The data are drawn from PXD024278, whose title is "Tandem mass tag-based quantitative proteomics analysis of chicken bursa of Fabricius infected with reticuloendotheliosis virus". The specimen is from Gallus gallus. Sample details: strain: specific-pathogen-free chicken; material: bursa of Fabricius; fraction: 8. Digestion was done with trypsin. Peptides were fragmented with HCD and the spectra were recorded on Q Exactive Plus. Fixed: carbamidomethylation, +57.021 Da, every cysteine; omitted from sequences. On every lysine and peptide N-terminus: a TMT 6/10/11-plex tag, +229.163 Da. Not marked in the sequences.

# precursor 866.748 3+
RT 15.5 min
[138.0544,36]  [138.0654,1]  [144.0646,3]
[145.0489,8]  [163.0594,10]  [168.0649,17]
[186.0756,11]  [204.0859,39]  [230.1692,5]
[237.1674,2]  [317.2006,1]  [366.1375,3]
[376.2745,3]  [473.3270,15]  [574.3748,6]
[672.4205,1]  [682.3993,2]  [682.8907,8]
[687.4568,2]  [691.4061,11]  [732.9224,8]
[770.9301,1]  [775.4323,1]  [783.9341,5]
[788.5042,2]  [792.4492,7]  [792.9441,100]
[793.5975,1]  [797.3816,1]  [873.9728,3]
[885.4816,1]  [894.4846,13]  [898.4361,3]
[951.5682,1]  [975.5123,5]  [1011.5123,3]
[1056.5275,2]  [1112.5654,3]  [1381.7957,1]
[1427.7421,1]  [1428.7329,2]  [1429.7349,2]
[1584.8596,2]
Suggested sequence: SN[Glycan:HexNAc2Hex5]YTITPK [0.90]
Modifications: an N-glycan of composition HexNAc2Hex5 on N2 | Matched intensity: 78% | Bond coverage: 7 of 7 | Species: Gallus gallus | Neutral mass: 2597.222 Da
Marked peaks: 792.9441 = Y1^2; 204.0859 = oxonium HexNAc; 138.0544 = oxonium HexNAc fragment; 168.0649 = oxonium HexNAc-2H2O; 473.3270 = y2; 894.4846 = Y2^2; 691.4061 = Y0^2; 186.0756 = oxonium HexNAc-H2O; 574.3748 = y3; 230.1692 = tag ion; 975.5123 = Y3^2; 366.1375 = oxonium HexHexNAc; 144.0646 = oxonium HexNAc fragment; 376.2745 = y1; 788.5042 = y5; 1056.5275 = Y4^2; 687.4568 = y4; 237.1674 = y2^2; 1381.7957 = Y0; 317.2006 = b1; 951.5682 = y6